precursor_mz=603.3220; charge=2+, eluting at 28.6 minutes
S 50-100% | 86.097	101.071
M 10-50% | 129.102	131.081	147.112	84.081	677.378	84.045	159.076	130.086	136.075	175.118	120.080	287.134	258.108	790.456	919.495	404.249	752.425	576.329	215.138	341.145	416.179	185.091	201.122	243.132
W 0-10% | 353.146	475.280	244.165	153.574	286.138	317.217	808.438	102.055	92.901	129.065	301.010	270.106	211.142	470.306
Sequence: SAQEITTASGLK (0.99)
PTMs: none; Formula: C50H88N14O20; Calculated mass: 1204.6299 Da; Error: -0.4 ppm; Share of listed intensity explained: 75%; Bonds covered: 9 of 11; Protein's organism: Nitrospira moscoviensis; Measured neutral mass: 1204.629 Da; Order not shown by the fragments: S1-A2, G10-L11
Annotation: imm. E-H2O = 84.045, imm. K-NH3 = 84.081, imm. L/I = 86.097, imm. Q = 101.071, imm. E = 102.055, y1-H2O = 129.102, y1-NH3 = 130.086, a2 = 131.081, y1 = 147.112, b2 = 159.076, internal IT = 215.138, internal EI = 243.132, internal QE = 258.108, b3-NH3 = 270.106, b3 = 287.134, y3 = 317.217, y4 = 404.249, b4 = 416.179, y5 = 475.280, y6 = 576.329, y7 = 677.378, y8 = 790.456, y9 = 919.495

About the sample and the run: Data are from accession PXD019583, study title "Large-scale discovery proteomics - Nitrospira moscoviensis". The sample was taken from Nitrospira moscoviensis. Experimental condition: run type: fraction series; strain: M-1; genome: NZ_CP011801.1; material: cells; medium: NOB mineral salts medium with nitrite; setting: membrane bioreactor, steady state; extract: soluble protein fraction, high pH reversed-phase fractionated; fraction: high pH fraction 2. Proteins were cut into peptides with trypsin. The experiment used Q Exactive as its mass spectrometer.